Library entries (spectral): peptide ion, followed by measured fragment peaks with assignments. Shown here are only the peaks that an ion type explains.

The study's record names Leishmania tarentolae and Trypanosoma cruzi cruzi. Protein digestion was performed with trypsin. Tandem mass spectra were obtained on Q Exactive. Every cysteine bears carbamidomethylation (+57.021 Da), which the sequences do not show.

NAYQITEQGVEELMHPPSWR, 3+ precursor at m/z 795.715
<peaks>
175.119[6] [y1]
186.087[20] [b2]
214.155[4] [int QI-CO]
242.150[3] [int QI]
331.140[3] [b3-H2O]
332.122[5] [b3-NH3]
349.150[28] [b3]
359.156[3] [int TEQ]
363.166[3] [int AYQ]
477.208[8] [b4]
545.284[9] [y4]
590.292[4] [b5]
642.336[100] [y5]
719.347[8] [y12(2+)]
774.371[3] [y13-H2O(2+)]
774.868[6] [y13-NH3(2+)]
775.366[7] [y13-NH3(2+) M+1]
779.395[19] [y6]
783.383[7] [y13(2+)]
838.891[3] [y14-H2O(2+)]
847.903[6] [y14(2+)]
898.426[26] [y15(2+)]
910.433[12] [y7]
954.968[15] [y16(2+)]
1009.993[3] [y17-H2O(2+)]
1010.484[9] [y17-NH3(2+)]
1018.990[4] [y17(2+)]
1023.522[6] [y8]
1100.527[3] [y18(2+)]
1152.558[8] [y9]
1281.604[15] [y10]
1380.677[3] [y11]
1437.695[11] [y12]
</peaks>
Est. probability: 99%